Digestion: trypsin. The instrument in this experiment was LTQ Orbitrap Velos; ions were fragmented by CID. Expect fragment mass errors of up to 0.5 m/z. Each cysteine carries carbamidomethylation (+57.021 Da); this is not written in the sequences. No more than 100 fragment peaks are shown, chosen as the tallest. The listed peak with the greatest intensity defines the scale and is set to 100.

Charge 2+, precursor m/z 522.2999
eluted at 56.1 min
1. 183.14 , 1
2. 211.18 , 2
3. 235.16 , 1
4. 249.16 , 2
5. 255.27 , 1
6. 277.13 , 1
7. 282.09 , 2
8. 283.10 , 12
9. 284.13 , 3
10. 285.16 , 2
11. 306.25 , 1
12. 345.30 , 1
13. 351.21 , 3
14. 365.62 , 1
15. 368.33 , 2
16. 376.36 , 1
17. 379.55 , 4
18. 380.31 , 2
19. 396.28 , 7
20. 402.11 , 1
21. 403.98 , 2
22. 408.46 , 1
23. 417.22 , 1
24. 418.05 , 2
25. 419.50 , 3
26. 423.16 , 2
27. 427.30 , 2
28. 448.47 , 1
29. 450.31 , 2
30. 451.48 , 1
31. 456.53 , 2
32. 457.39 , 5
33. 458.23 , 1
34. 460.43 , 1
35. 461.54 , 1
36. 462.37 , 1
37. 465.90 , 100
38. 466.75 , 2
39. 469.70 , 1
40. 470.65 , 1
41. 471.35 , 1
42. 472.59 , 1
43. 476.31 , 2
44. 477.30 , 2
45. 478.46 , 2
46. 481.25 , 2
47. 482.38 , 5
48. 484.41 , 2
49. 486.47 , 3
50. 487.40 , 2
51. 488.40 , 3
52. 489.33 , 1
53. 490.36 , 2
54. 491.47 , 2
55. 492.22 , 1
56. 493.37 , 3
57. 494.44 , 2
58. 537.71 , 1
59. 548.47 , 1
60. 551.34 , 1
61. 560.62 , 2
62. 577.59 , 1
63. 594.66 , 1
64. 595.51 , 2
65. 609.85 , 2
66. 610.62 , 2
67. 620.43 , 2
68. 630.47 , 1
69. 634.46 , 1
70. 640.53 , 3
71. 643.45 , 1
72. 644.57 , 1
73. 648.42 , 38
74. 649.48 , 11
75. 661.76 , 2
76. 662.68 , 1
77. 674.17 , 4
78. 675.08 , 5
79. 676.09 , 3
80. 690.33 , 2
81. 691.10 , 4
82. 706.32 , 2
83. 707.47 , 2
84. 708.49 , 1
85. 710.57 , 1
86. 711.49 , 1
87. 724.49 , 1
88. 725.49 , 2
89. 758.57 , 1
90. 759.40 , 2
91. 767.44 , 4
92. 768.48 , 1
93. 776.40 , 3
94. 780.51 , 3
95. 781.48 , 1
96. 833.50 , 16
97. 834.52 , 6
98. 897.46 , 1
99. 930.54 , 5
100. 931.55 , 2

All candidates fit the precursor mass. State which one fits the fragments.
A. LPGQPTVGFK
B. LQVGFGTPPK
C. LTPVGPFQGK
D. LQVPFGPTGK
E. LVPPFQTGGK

A

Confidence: 0.99
Ions assigned:
351.21 → y3
396.28 → b4
465.90 → y9 2+
493.37 → b5
648.42 → y6
649.48 → y6 iso1
759.40 → y7-NH3
776.40 → y7
833.50 → y8
834.52 → y8 iso1
930.54 → y9
931.55 → y9 iso1